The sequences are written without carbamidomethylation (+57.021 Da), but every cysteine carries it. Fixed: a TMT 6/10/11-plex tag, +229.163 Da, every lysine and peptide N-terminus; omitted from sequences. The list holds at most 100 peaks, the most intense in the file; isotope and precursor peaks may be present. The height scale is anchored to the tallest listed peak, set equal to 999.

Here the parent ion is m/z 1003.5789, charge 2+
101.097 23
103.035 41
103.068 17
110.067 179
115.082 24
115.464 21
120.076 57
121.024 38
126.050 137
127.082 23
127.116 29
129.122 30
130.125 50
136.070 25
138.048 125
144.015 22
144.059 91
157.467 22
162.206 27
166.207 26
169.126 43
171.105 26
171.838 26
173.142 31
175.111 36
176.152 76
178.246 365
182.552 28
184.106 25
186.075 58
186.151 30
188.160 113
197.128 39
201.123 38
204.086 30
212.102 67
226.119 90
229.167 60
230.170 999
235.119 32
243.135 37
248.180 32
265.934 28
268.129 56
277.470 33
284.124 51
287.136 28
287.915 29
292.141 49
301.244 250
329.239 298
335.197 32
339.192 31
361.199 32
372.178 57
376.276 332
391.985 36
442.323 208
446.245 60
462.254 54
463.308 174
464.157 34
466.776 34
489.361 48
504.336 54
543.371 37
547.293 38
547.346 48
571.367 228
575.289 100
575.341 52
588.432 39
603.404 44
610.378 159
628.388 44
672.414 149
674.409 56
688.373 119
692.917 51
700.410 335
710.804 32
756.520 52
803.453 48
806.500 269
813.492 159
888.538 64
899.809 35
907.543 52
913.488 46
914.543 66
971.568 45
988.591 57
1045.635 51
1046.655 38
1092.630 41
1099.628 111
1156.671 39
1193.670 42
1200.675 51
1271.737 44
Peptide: VLEQ(+0.98)LTGQTPVFSK (99%)
Mods: deamidation on Q4; Chemical formula: C86[13C]8H154N18[15N]2O27; Monoisotopic mass: 2005.1501 Da; Share of listed intensity explained: 50%; Observed mass: 2005.143 Da; Order taken from the database: P10-V11
Identified fragments: 230.170 [cleaved tag] | 287.136 [int(TGQ)] | 301.244 [a1+] | 329.239 [b1+] | 372.178 [int(LEQ(+0.98))] | 376.276 [y1+] | 442.323 [b2+] | 463.308 [y2+] | 543.371 [a3+] | 571.367 [b3+] | 610.378 [y3+] | 672.414 [a4+] | 700.410 [b4+] | 806.500 [y5+] | 813.492 [b5+] | 907.543 [y6+] | 914.543 [b6+] | 971.568 [b7+] | 1092.630 [y8+] | 1099.628 [b8+] | 1193.670 [y9+] | 1200.675 [b9+]

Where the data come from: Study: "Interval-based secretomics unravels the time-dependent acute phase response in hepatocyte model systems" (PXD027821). Species sampled: Homo sapiens. Sample conditions: material: secretome (cell culture supernatant). Enzymatic digestion was performed using trypsin. Acquisition was done on Q Exactive.